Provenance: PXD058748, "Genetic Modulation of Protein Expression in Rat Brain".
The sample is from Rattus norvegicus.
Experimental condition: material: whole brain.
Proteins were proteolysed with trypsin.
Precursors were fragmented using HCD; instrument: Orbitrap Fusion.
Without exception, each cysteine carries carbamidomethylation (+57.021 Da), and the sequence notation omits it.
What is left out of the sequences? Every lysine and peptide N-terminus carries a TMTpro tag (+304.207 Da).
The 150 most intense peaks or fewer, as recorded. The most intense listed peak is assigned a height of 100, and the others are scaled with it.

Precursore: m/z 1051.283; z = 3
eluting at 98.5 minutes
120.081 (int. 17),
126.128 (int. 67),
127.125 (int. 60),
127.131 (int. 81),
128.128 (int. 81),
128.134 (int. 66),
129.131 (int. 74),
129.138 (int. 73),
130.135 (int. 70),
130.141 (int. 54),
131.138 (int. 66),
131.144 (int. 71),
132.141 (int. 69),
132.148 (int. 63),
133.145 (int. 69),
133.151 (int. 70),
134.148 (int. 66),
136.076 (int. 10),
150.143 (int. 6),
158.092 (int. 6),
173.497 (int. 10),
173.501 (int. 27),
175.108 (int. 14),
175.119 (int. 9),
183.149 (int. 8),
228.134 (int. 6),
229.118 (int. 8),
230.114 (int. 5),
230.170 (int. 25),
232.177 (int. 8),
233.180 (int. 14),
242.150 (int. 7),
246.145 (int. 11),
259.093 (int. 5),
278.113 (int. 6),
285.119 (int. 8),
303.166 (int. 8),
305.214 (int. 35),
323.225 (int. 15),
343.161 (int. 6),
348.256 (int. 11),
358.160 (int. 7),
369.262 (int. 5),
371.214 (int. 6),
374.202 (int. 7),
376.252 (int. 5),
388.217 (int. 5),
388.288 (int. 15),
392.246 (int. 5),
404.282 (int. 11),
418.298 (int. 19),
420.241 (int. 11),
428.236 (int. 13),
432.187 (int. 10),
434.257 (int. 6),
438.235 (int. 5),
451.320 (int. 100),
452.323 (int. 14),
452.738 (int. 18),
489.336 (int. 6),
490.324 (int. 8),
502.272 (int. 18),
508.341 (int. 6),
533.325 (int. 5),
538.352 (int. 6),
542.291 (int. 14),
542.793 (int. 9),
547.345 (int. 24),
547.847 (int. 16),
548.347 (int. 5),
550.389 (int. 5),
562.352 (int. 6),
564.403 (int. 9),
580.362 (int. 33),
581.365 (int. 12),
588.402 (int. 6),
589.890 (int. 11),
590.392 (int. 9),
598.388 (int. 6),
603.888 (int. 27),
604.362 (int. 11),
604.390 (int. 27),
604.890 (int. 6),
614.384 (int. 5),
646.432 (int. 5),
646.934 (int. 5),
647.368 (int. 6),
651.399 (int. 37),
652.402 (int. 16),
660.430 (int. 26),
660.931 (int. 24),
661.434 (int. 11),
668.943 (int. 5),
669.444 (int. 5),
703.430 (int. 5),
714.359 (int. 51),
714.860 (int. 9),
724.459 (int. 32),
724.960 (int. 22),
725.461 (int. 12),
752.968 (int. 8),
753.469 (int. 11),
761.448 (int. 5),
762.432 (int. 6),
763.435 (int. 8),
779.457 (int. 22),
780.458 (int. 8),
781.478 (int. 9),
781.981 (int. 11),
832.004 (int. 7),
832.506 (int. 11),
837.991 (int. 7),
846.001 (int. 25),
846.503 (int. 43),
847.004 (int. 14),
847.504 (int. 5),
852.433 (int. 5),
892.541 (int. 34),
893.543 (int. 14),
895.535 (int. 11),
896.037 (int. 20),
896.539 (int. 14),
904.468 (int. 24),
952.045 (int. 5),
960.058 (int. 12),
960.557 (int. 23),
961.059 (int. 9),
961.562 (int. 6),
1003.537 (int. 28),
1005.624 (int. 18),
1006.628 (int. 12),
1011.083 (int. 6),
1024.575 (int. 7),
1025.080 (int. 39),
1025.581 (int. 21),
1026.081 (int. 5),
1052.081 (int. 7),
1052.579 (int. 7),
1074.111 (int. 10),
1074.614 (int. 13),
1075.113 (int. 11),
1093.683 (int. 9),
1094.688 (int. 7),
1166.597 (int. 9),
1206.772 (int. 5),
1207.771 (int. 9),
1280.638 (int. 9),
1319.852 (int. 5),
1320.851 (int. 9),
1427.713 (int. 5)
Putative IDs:
  KLENLLQGGEVEEVILQAEK [confident]
PTMs: only the fixed ones
Matched intensity: 71%
Bonds covered: 18 of 19
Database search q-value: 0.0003
Stretches of unproven order: L2-E3
Assignments: 451.320 = y1 | 580.362 = y2 | 651.399 = y3 | 779.457 = y4 | 892.541 = y5 | 1005.624 = y6 | 369.262 = b1²⁺ | 490.324 = b3²⁺ | 1093.683 = b4 | 547.345 = b4²⁺ | 1206.772 = b5 | 603.888 = b5²⁺ | 1319.852 = b6 | 660.430 = b6²⁺ | 724.459 = b7²⁺ | 752.968 = b8²⁺ | 781.478 = b9²⁺ | 846.001 = b10²⁺ | 895.535 = b11²⁺ | 960.058 = b12²⁺ | 1024.575 = b13²⁺ | 1074.111 = b14²⁺ | 562.352 = y2-H2O | 761.448 = y4-H2O | 762.432 = y4-NH3 | 343.161 = internal GGEV | 358.160 = internal EVE | 305.214 = tag ion | 126.128 = reporter | 127.125 = reporter | 127.131 = reporter | 128.128 = reporter | 128.134 = reporter | 129.131 = reporter | 129.138 = reporter | 130.135 = reporter | 130.141 = reporter | 131.138 = reporter | 131.144 = reporter | 132.141 = reporter | 132.148 = reporter | 133.145 = reporter | 133.151 = reporter | 134.148 = reporter | 452.323 = y1 M+1 | 547.847 = b4²⁺ M+1 | 548.347 = b4²⁺ M+2 | 581.365 = y2 M+1 | 604.390 = b5²⁺ M+1 | 604.890 = b5²⁺ M+2 | 652.402 = y3 M+1 | 660.931 = b6²⁺ M+1 | 661.434 = b6²⁺ M+2 | 724.960 = b7²⁺ M+1 | 725.461 = b7²⁺ M+2 | 753.469 = b8²⁺ M+1 | 780.458 = y4 M+1 | 781.981 = b9²⁺ M+1 | 846.503 = b10²⁺ M+1 | 847.004 = b10²⁺ M+2 | 847.504 = b10²⁺ M+3 | 893.543 = y5 M+1 | 896.037 = b11²⁺ M+1 | 896.539 = b11²⁺ M+2 | 960.557 = b12²⁺ M+1 | 961.059 = b12²⁺ M+2 | 961.562 = b12²⁺ M+3 | 1006.628 = y6 M+1 | 1074.614 = b14²⁺ M+1 | 1075.113 = b14²⁺ M+2 | 1094.688 = b4 M+1